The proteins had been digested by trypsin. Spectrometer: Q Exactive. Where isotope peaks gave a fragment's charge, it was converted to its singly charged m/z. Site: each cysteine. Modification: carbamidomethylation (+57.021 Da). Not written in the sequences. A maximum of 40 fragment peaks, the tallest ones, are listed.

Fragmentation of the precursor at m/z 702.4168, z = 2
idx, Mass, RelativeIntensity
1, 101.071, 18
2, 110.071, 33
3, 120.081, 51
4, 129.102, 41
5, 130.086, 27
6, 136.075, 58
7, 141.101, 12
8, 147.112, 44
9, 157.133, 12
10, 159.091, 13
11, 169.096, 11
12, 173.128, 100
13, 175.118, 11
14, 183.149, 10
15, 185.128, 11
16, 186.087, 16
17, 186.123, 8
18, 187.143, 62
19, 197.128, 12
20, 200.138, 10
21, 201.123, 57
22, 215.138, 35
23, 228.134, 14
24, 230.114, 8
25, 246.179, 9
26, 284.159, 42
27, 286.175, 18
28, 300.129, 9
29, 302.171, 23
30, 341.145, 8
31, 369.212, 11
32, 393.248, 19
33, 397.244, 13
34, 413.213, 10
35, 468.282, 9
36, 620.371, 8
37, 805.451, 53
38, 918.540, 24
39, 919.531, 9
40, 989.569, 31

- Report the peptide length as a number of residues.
  Number of residues: 13.

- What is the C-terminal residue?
  K, that is, lysine.

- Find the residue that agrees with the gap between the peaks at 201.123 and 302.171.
  For a gap of 101.048, the match is threonine (T), with residue mass 101.048.

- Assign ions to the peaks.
  147.112 [y1] | 246.179 [y2] | 393.248 [y3] | 620.371 [y5] | 805.451 [y7] | 918.540 [y8] | 989.569 [y9] | 201.123 [b2] | 302.171 [b3] | 129.102 [y1-H2O] | 130.086 [y1-NH3] | 284.159 [b3-H2O] | 397.244 [b4-H2O] | 468.282 [b5-H2O] | 173.128 [a2] | 157.133 [internal-LA-CO] | 185.128 [internal-LA] | 186.087 [internal-GQ] | 187.143 [internal-TL-CO] | 197.128 [internal-TL-H2O] | 200.138 [internal-NI-CO] | 215.138 [internal-TL] | 228.134 [internal-NI] | 286.175 [internal-TLA] | 300.129 [internal-GQN] | 413.213 [internal-LGQN] | 101.071 [Imm-Q] | 120.081 [Imm-F]

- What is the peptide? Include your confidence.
  TVTLALGQNIFVK, 0.99

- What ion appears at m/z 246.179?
  What appears at m/z 246.179 is y2, namely the last 2 residues (VK), charge 1+.